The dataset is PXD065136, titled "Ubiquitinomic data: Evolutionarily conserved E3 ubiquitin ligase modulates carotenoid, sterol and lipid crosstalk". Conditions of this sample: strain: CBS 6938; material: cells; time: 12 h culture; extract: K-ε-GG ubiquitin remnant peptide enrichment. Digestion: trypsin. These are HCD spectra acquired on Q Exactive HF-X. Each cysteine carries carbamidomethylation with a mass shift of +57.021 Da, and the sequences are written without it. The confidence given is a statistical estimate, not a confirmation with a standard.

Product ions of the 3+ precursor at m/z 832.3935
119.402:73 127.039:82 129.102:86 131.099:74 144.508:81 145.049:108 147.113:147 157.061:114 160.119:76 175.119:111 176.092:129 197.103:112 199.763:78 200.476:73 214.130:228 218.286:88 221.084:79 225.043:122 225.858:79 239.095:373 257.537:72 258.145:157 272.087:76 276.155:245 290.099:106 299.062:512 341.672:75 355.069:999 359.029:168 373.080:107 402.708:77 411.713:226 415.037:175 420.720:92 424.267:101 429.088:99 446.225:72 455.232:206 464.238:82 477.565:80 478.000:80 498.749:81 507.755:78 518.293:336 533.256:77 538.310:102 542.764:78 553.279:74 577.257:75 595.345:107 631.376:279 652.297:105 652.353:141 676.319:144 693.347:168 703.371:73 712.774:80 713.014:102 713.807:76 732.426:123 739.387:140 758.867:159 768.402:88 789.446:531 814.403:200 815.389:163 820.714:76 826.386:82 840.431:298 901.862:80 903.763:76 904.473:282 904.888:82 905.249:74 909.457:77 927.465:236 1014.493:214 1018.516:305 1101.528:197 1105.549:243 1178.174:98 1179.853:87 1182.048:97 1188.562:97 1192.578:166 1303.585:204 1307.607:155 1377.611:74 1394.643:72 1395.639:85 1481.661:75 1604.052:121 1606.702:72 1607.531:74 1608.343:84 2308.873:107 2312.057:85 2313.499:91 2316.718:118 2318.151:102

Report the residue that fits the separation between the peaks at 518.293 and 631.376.
Gap: 113.083 | Match: leucine or isoleucine (L/I) | Residue mass: 113.084

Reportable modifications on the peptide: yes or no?
Yep: a diglycine remnant of ubiquitin on K21.

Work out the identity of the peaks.
147.113 (y1 +K) | 276.155 (y2 +E) | 518.293 (y3 +K[+114.0429]) | 631.376 (y4 +L) | 732.426 (y5 +T) | 789.446 (y6 +G) | 904.473 (y7 +D) | 1018.516 (y8 +N) | 1105.549 (y9 +S) | 553.279 (y9^2) | 1192.578 (y10 +S) | 1307.607 (y11 +D) | 1394.643 (y12 +S) | 1481.661 (y13 +S) | 214.130 (b2 +GR) | 424.267 (b4 +PI) | 538.310 (b5 +N) | 652.353 (b6 +N) | 739.387 (b7 +S) | 840.431 (b8 +T) | 420.720 (b8^2) | 927.465 (b9 +S) | 464.238 (b9^2) | 1014.493 (b10 +S) | 507.755 (b10^2) | 1101.528 (b11 +S) | 1188.562 (b12 +S) | 1303.585 (b13 +D) | 652.297 (b13^2) | 129.102 (y1-H2O) | 258.145 (y2-H2O) | 1377.611 (y12-NH3) | 197.103 (b2-NH3) | 411.713 (b8-H2O^2) | 909.457 (b9-H2O) | 455.232 (b9-H2O^2) | 498.749 (b10-H2O^2) | 826.386 (precursor-H2O^3) | 272.087 (SSD-H2O internal) | 290.099 (SSD internal) | 1395.639 (y12+i)

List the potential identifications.
1. GRPINNSTSSSSDSSNDGTLK[+114.0429]EK (very strong)

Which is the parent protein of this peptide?
Inorganic phosphate transporter (A0A0F7SEH5), residues 33 to 55.

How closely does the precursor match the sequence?
Taking 832.3917 as the calculated m/z, the error equals +2.2 ppm.

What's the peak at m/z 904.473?
For m/z 904.473, the assignment is y7: the last 7 residues (DGTLKEK), charge 1+.

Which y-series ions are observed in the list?
y1, y2, y3, y4, y5, y6, y7, y8, y9, y10, y11, y12 and y13.